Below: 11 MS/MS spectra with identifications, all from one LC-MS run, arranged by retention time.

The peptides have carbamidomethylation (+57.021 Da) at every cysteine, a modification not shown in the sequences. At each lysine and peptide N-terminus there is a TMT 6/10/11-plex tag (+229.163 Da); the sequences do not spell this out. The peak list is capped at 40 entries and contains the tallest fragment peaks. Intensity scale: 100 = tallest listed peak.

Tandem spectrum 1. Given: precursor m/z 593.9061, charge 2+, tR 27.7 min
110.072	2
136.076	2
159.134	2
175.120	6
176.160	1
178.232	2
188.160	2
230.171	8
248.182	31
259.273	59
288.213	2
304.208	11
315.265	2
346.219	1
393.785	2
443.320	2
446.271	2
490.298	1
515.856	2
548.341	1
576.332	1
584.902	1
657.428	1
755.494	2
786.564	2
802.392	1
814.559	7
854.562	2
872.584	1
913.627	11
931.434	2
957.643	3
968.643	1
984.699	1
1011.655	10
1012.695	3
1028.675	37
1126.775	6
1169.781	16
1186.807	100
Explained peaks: 1186.81 -> precursor, 913.63 -> b5, 230.17 -> tag ion, 814.56 -> b4, 175.12 -> y1, 1012.70 -> b6, 786.56 -> a4, 984.70 -> a6, 584.90 -> precursor-H2O²⁺
Sequence: GKGIVVR
Certainty: fairly high
Mods: only the fixed ones
Theoretical neutral mass: 1185.7963 Da
Bond coverage: 3 of 6
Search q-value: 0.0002
Source protein: Cell shape-determining protein MreB (mreB, Q01465)
Protein's organism: Bacillus subtilis

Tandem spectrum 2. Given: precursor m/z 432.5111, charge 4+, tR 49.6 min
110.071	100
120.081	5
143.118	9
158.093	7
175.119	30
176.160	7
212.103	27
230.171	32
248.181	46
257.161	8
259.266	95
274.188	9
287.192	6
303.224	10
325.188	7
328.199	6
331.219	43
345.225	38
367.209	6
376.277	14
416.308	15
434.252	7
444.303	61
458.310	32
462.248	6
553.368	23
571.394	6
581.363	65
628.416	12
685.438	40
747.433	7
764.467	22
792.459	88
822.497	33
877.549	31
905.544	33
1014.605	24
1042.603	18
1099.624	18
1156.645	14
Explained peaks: 110.07 -> imm H, 792.46 -> b5, 581.36 -> b3, 444.30 -> b2, 331.22 -> b1, 685.44 -> y7, 345.23 -> y3, 822.50 -> y8, 905.54 -> b6, 230.17 -> tag ion, 458.31 -> y4, 877.55 -> a6, 175.12 -> y1, 212.10 -> int PN, 1014.61 -> a7, 553.37 -> a3, 764.47 -> a5, 1042.60 -> b7, 1099.62 -> b8, 416.31 -> a2, 1156.65 -> b9, 628.42 -> y6, 303.22 -> a1, 274.19 -> y2, 257.16 -> y2-NH3, 158.09 -> y1-NH3, 325.19 -> int PNI, 571.39 -> y5, 367.21 -> b8³⁺, 328.20 -> y3-NH3, 462.25 -> int LHPN
Sequence: TLHPNIHGGLLAVR
Certainty: high
Mods: only the fixed ones
Theoretical neutral mass: 1726.0205 Da
Bond coverage: 12 of 13
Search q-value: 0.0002
Source protein: Bifunctional purine biosynthesis protein PurH (purH, P12048)
Protein's organism: Bacillus subtilis

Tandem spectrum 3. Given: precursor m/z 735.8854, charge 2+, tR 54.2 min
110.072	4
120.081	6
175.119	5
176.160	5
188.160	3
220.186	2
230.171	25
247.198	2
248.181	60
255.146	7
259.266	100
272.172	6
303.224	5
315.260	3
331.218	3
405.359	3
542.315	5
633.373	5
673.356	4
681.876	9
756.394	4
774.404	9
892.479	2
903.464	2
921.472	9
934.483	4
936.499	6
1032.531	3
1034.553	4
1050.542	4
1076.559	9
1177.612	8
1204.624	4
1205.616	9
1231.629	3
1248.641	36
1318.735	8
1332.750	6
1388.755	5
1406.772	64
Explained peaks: 230.17 -> tag ion, 1076.56 -> y10-CH4SO, 921.47 -> b7-CH4SO, 774.40 -> b6-CH4SO, 255.15 -> y2-NH3, 936.50 -> y8, 272.17 -> y2, 120.08 -> imm F, 175.12 -> y1, 542.32 -> b4-CH4SO, 633.37 -> y5, 303.22 -> a1, 673.36 -> b5-CH4SO, 1034.55 -> b8-CH4SO, 331.22 -> b1
Sequence: TGM[+15.9949]AMTFITPR
Certainty: fairly high
Mods: oxidation on M3
Theoretical neutral mass: 1469.7573 Da
Bond coverage: 5 of 10
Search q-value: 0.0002
Source protein: DEAD-box ATP-dependent RNA helicase CshA (cshA, P96614)
Protein's organism: Bacillus subtilis

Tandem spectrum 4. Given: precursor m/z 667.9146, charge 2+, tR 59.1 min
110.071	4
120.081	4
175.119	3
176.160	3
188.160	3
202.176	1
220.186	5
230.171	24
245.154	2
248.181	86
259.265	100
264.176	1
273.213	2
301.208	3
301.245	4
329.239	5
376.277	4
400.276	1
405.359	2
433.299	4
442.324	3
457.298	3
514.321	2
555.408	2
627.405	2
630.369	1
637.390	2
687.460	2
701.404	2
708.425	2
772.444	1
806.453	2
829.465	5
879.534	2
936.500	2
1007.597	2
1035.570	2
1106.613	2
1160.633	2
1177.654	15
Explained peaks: 230.17 -> tag ion, 329.24 -> b1, 376.28 -> y1, 301.25 -> a1, 433.30 -> y2, 120.08 -> imm F, 457.30 -> b2, 637.39 -> y4, 627.41 -> b4, 708.43 -> y5, 514.32 -> b3
Sequence: VQGLAGFGK
Certainty: fairly high
Mods: only the fixed ones
Theoretical neutral mass: 1333.8124 Da
Bond coverage: 7 of 8
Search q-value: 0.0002
Source protein: DNA polymerase/3'-5' exonuclease PolX (polX, P94544)
Protein's organism: Bacillus subtilis
Probable co-eluting peptide: AVETAAGFLAR/2 at m/z 667.88, with 175.12 -> y1, 400.28 -> b2, 630.37 -> b4, 701.40 -> b5, 772.44 -> b6, 806.45 -> y8, 829.47 -> b7

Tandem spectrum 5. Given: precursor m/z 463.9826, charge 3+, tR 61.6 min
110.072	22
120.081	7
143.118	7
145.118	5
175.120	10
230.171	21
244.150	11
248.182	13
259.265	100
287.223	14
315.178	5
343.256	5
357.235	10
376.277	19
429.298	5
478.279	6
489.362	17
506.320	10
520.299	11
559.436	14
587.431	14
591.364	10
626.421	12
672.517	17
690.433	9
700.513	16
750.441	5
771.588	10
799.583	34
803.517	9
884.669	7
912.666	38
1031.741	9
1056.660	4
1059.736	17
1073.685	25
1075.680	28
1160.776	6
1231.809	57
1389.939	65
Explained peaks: 1389.94 -> precursor, 912.67 -> b4, 799.58 -> b3, 230.17 -> tag ion, 1059.74 -> b5, 672.52 -> a2, 700.51 -> b2, 559.44 -> a1, 587.43 -> b1, 591.36 -> y5, 771.59 -> a3, 175.12 -> y1, 803.52 -> y7, 690.43 -> y6, 1031.74 -> a5, 884.67 -> a4, 120.08 -> imm F, 478.28 -> y4
Sequence: KIVLFVGR
Certainty: high
Mods: only the fixed ones
Theoretical neutral mass: 1388.9273 Da
Bond coverage: 6 of 7
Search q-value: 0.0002
Source protein: Spore coat protein SA (cotSA, P46915)
Protein's organism: Bacillus subtilis

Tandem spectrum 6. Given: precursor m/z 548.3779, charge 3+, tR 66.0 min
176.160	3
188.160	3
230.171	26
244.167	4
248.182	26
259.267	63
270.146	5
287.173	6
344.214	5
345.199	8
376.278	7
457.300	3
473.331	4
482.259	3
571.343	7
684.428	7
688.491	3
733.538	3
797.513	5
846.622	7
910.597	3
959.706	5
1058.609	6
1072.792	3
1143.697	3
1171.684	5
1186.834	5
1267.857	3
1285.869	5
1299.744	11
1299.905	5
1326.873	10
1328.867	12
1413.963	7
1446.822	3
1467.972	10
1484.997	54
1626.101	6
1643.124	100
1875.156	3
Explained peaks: 1643.12 -> precursor, 230.17 -> tag ion, 376.28 -> y1, 571.34 -> b3, 846.62 -> y3, 684.43 -> b4, 959.71 -> y4, 1186.83 -> y6, 797.51 -> b5, 344.21 -> b1, 1072.79 -> y5, 733.54 -> y2, 1267.86 -> b7, 457.30 -> b2, 910.60 -> b6
Sequence: NLNLILKK
Certainty: high
Mods: only the fixed ones
Theoretical neutral mass: 1642.1114 Da
Bond coverage: 7 of 7
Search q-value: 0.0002
Source protein: Teichoic acid poly(glycerol phosphate) polymerase (tagF, P13485)
Protein's organism: Bacillus subtilis

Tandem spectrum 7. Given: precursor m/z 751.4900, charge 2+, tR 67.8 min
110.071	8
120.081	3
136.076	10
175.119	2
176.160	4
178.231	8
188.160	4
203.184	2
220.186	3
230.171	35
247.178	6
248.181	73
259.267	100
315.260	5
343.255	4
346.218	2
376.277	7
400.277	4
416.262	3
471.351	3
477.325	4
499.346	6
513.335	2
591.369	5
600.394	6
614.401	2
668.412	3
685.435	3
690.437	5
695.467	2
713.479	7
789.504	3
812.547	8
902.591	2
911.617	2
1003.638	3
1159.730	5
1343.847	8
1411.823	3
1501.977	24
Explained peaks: 230.17 -> tag ion, 1501.98 -> precursor, 812.55 -> b6, 376.28 -> y1, 713.48 -> b5, 600.39 -> b4, 499.35 -> b3, 591.37 -> y3, 315.26 -> a1, 690.44 -> y4, 1159.73 -> y9, 477.33 -> y2, 400.28 -> b2, 343.26 -> b1, 1003.64 -> y7, 789.50 -> y5, 471.35 -> a3, 911.62 -> b7, 902.59 -> y6, 695.47 -> b5-H2O
Sequence: IGVTLVVNTK
Certainty: high
Mods: only the fixed ones
Theoretical neutral mass: 1500.9645 Da
Bond coverage: 9 of 9
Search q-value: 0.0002
Source protein: Organic hydroperoxide resistance protein OhrB (ohrB, P80242)
Protein's organism: Bacillus subtilis

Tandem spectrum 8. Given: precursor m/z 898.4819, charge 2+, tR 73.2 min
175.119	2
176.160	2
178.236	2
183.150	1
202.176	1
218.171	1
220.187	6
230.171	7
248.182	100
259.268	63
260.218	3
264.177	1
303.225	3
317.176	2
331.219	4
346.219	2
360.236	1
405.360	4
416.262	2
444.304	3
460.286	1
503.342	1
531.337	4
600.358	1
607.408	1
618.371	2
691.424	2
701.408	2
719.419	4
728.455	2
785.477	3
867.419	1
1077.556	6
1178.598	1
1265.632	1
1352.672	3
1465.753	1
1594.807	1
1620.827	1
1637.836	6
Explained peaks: 230.17 -> tag ion, 1077.56 -> y10, 331.22 -> b1, 531.34 -> b3, 719.42 -> b5, 444.30 -> b2, 303.23 -> a1, 1352.67 -> y13, 618.37 -> b4, 175.12 -> y1, 701.41 -> b5-H2O, 691.42 -> a5, 867.42 -> y8, 1265.63 -> y12, 1465.75 -> y14, 600.36 -> b4-H2O, 503.34 -> a3, 1178.60 -> y11
Sequence: TLSSTPIGAGFSWSR
Certainty: high
Mods: only the fixed ones
Theoretical neutral mass: 1794.9467 Da
Bond coverage: 7 of 14
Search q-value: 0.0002
Source protein: Uncharacterized ABC transporter ATP-binding protein YvrA (yvrA, O34631)
Protein's organism: Bacillus subtilis

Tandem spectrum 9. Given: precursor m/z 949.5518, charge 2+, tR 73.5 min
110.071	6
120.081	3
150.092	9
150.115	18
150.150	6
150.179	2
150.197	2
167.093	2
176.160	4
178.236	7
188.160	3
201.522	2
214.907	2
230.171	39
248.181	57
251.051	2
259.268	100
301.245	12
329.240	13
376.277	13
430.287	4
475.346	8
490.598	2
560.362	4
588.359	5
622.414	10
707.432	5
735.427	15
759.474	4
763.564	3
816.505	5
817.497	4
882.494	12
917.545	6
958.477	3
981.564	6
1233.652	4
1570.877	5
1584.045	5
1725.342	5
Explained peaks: 230.17 -> tag ion, 735.43 -> b5, 329.24 -> b1, 376.28 -> y1, 301.25 -> a1, 882.49 -> b6, 622.41 -> y3, 475.35 -> y2, 981.56 -> b7, 110.07 -> imm H, 917.55 -> y6, 588.36 -> b4, 707.43 -> a5, 430.29 -> b2, 560.36 -> a4, 759.47 -> y4, 120.08 -> imm F
Sequence: VTGTFFVTGHFVK
Certainty: high
Mods: only the fixed ones
Theoretical neutral mass: 1897.0867 Da
Bond coverage: 10 of 12
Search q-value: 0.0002
Source protein: Peptidoglycan-N-acetylmuramic acid deacetylase PdaA (pdaA, O34928)
Protein's organism: Bacillus subtilis

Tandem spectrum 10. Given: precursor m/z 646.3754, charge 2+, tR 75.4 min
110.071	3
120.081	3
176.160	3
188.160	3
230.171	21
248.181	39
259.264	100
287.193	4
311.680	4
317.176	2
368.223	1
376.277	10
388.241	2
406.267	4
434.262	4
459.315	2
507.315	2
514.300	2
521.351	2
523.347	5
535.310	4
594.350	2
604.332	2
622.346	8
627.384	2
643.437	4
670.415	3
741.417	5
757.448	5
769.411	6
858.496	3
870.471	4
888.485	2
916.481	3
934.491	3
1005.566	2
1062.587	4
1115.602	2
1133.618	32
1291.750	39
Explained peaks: 1291.75 -> precursor, 230.17 -> tag ion, 376.28 -> y1, 622.35 -> b4, 769.41 -> b5, 523.35 -> y2, 741.42 -> a5, 757.45 -> y4, 287.19 -> b1, 406.27 -> a2, 535.31 -> b3, 434.26 -> b2, 858.50 -> y5, 916.48 -> b6, 120.08 -> imm F, 670.42 -> y3, 888.49 -> a6, 594.35 -> a4, 1005.57 -> y6, 507.32 -> a3, 604.33 -> b4-H2O
Sequence: GFTSFFK
Certainty: high
Mods: only the fixed ones
Theoretical neutral mass: 1290.7378 Da
Bond coverage: 6 of 6
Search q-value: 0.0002
Source protein: Uncharacterized protein YppG (yppG, P50835)
Protein's organism: Bacillus subtilis

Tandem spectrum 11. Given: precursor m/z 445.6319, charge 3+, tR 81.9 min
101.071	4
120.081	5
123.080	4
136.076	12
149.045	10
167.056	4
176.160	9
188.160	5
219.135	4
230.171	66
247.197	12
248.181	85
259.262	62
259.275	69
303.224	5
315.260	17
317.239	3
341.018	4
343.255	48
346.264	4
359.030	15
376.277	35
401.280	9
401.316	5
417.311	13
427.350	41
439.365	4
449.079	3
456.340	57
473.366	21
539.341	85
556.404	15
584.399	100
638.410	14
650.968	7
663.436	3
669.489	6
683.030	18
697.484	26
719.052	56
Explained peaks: 584.40 -> b3, 539.34 -> y2, 230.17 -> tag ion, 456.34 -> b2, 343.26 -> b1, 376.28 -> y1, 697.48 -> b4, 315.26 -> a1, 556.40 -> a3, 638.41 -> y3, 136.08 -> imm Y, 669.49 -> a4, 101.07 -> imm Q
Sequence: LLQLVYK
Certainty: high
Mods: only the fixed ones
Theoretical neutral mass: 1333.8739 Da
Bond coverage: 6 of 6
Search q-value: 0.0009
Source protein: Transcriptional regulatory protein CssR (cssR, O32192)
Protein's organism: Bacillus subtilis

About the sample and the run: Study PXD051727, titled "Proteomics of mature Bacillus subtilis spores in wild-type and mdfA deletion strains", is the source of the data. Sampled organism(s): Bacillus subtilis PY79. Recorded for this sample: strain: PY79; material: mature spores; extract: high pH reversed-phase peptide fraction; fraction: 8. The peptides result from digestion with trypsin. MS instrument: Orbitrap Fusion.